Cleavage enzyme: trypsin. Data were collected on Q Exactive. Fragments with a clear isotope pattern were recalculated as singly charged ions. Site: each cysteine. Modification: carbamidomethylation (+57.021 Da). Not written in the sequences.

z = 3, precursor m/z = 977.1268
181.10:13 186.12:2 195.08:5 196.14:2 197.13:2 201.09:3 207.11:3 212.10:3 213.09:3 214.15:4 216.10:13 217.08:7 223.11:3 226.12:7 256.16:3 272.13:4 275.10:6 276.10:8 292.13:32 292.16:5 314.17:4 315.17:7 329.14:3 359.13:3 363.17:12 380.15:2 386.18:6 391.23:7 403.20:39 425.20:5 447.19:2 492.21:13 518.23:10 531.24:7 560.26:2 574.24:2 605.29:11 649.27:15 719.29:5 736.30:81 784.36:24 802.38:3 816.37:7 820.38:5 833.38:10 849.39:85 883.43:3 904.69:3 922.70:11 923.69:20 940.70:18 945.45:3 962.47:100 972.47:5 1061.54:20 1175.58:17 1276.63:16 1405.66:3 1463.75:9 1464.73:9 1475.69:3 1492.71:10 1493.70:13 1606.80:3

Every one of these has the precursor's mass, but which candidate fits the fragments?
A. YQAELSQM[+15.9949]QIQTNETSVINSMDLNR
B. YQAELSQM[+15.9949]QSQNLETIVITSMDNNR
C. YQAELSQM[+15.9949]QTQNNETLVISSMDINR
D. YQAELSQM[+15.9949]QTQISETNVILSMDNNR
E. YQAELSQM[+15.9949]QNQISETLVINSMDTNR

Option D.

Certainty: very strong, 99%
Ions assigned: 201.09 -> internal-AE | 216.10 -> internal-SQ | 217.08 -> internal-SE | 272.13 -> y2-NH3 | 275.10 -> b2-NH3 | 276.10 -> internal-QM[+15.9949] | 292.13 -> b2 | 314.17 -> internal-AEL | 315.17 -> internal-TNV | 329.14 -> internal-QAE | 363.17 -> b3 | 386.18 -> y3-NH3 | 403.20 -> y3 | 425.20 -> y7 2+ | 447.19 -> internal-LSMD | 492.21 -> b4 | 518.23 -> y4 | 605.29 -> b5 | 649.27 -> y5 | 736.30 -> y6 | 802.38 -> b7-H2O | 820.38 -> b7 | 849.39 -> y7 | 945.45 -> y8-NH3 | 962.47 -> y8 | 1061.54 -> y9 | 1175.58 -> y10 | 1276.63 -> y11 | 1405.66 -> y12 | 1475.69 -> y13-NH3 | 1492.71 -> y13 | 1493.70 -> y13 13C